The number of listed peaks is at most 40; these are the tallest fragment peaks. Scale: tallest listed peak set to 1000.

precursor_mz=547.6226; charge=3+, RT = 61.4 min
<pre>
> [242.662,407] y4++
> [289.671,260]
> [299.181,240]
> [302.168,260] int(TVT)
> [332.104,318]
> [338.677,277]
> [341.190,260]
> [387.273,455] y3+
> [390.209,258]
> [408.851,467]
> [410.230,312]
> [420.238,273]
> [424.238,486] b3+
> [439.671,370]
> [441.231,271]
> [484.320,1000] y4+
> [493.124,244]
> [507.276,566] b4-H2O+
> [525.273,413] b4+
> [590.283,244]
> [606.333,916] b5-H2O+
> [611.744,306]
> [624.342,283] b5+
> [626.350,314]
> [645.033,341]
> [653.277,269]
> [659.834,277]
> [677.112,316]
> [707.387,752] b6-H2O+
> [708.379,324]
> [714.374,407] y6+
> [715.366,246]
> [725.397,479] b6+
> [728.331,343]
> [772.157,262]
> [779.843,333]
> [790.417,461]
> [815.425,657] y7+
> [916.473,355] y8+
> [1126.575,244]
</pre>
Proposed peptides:
1. (+26)-IFHTVTTTDDPVIR, probability 0.90
Calculated mass: 1639.8570 Da | Precursor mass error: -6.7 ppm | Matched intensity: 49% | Bonds covered: 8 of 13 | Organism: Homo sapiens | Residues whose order the peaks leave open: I1-H3, V12-R14

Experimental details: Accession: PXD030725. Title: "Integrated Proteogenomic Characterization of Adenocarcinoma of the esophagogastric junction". Sample from Homo sapiens. Experimental condition: material: esophagogastric junction tissue. Peptides were generated by digestion with trypsin. These spectra were measured on autoflex.